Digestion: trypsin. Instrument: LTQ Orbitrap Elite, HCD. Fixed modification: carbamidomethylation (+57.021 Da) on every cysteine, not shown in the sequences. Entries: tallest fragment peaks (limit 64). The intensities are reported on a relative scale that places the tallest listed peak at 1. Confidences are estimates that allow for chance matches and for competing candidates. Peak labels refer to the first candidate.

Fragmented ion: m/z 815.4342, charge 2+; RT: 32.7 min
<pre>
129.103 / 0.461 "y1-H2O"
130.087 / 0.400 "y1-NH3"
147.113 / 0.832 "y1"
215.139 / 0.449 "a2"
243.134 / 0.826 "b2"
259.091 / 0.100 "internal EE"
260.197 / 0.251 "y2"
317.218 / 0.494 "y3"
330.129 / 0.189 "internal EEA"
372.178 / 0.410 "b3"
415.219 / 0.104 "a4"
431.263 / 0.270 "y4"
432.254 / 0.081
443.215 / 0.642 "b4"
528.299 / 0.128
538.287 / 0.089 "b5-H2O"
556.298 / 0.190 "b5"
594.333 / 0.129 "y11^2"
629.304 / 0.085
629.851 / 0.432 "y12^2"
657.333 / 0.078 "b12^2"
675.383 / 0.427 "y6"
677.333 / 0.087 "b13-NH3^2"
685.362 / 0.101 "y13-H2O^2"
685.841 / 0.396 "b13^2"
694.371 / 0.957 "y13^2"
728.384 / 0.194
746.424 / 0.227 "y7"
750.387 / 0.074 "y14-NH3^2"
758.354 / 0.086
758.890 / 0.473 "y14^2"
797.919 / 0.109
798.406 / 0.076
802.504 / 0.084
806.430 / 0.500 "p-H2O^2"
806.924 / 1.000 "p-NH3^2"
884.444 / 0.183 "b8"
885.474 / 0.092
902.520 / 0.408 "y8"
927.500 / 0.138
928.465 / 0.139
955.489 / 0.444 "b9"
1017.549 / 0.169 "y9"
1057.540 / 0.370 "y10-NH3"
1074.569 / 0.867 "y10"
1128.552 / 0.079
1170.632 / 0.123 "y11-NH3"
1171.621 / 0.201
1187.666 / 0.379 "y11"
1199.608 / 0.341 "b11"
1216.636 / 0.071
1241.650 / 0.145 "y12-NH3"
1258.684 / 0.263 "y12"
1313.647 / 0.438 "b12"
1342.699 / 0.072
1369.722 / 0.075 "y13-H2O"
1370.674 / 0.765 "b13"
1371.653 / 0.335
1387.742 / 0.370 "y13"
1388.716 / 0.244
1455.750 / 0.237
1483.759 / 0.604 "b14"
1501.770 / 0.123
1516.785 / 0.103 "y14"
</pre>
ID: IEEALGDRAPFNGLK
ID confidence: firm
Modifications: none | Formula: C72H116N20O23 | Intensity explained: 87% | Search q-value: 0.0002 | Order taken from the database: P10-F11